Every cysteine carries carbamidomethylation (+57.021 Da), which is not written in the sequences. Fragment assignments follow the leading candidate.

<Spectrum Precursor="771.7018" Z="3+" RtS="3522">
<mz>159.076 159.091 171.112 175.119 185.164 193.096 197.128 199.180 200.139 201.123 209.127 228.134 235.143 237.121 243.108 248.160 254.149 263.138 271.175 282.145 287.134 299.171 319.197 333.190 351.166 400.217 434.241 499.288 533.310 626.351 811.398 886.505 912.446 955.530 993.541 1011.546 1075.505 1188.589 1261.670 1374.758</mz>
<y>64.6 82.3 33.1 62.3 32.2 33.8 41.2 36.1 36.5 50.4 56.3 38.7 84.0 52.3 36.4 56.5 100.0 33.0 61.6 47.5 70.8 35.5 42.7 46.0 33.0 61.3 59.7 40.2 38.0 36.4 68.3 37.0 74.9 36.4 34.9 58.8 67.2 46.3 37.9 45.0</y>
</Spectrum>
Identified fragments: 1075.51 [y18++] | 263.14 [b2+ +YV] | 235.14 [a2+]
Hits:
1. YVVQHVLDSCGEDLEFFQK | tentative, 60%
Measured neutral mass: 2312.084 Da

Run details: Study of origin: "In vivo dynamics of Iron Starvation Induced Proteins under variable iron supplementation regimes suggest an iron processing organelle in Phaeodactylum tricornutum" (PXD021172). The sample was obtained from Phaeodactylum tricornutum. Experimental condition: material: cells. Proteins were proteolysed with trypsin. Mass spectrometer: Q Exactive Plus.